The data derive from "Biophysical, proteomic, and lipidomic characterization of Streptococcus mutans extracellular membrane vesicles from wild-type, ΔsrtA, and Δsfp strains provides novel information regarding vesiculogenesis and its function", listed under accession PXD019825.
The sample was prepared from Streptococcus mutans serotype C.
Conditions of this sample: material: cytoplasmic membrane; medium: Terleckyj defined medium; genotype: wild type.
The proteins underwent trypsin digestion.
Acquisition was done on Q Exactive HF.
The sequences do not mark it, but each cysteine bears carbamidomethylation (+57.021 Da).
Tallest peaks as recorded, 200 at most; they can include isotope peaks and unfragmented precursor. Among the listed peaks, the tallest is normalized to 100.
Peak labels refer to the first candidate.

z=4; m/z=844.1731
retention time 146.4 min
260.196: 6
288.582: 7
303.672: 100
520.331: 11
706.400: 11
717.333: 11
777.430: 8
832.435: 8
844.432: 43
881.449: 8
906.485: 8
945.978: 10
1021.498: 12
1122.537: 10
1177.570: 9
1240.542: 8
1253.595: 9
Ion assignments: y4 at 520.331; y5 at 706.400; y6 at 777.430; y7 at 906.485; y8 at 1021.498; y9 at 1122.537; y10 at 1253.595; b15(2+) at 881.449; b16(2+) at 945.978; b12-NH3(2+) at 717.333
Possible sequences:
- TKEVEENRFPGYVLVEMVMTDEAWFVVR (0.90)
Molecular formula: C153H233N37O45S2
Calculated monoisotopic mass: 3372.6523 Da
Precursor mass error: +3.3 ppm
Cleavages seen: 9 of 27
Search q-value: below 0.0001
Source protein: Transcription termination/antitermination protein NusG (nusG, A0AAX1K2L3)
Stretches of unproven order: T1-V15, M17-V18, F25-R28